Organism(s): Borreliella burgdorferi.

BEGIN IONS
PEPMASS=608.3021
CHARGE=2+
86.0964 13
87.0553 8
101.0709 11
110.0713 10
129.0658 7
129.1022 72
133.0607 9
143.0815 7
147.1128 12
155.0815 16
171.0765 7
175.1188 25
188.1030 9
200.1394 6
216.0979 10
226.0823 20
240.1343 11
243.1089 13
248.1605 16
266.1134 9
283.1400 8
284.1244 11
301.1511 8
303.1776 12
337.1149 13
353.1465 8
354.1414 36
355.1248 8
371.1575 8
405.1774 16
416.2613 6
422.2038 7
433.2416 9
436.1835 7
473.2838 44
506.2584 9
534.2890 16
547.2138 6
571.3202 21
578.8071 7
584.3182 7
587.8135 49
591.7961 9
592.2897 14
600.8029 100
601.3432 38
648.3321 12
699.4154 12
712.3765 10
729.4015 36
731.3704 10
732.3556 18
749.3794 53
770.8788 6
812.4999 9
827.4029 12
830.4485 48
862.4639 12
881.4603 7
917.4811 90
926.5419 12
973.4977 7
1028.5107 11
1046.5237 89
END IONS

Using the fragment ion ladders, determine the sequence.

The precursor, m/z 608.3021 with charge state 2+, has neutral mass 1214.590 Da.

y series read C-terminus first; origin at water plus a proton (19.018):
y1 147.1128: +128.0950 = K
y2 248.1605: +101.0477 = T
y4 433.2416: +185.0811 = a gap that fits A + N, or G + Q (order open)
y5 534.2890: +101.0474 = T
y6 648.3321: +114.0431 = N
y7 749.3794: +101.0473 = T
y8 862.4639: +113.0845 = L/I
Going from the last y ion to the whole peptide (MH+): 353.13 = a gap, not read here

b ladder as read from the N-terminus, with a proton (1.007) as the base:
b ion 226.0823: +225.0750 = a gap, not read here
b ion 354.1414: +128.0591 = Q

These singly charged ions give only part of the sequence: (225.0750 Da)QLTNT(185.0811 Da)TK. L is written for L/I.

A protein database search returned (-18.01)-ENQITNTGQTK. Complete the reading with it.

225.0750 = (-18.01)-EN (calculated 225.075)
185.0811 = GQ (calculated 185.080)
Total: 1214.589 Da calculated, 1214.590 Da from the precursor.

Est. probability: 0.99
Peak labels:
86.0964 → imm. L/I
87.0553 → imm. N
101.0709 → imm. Q
129.1022 → y1-H2O+
147.1128 → y1+
226.0823 → b2+
248.1605 → y2+
337.1149 → b3-NH3+
354.1414 → b3+
433.2416 → y4+
534.2890 → y5+
648.3321 → y6+
731.3704 → y7-H2O+
732.3556 → y7-NH3+
749.3794 → y7+
862.4639 → y8+
973.4977 → y9-NH3+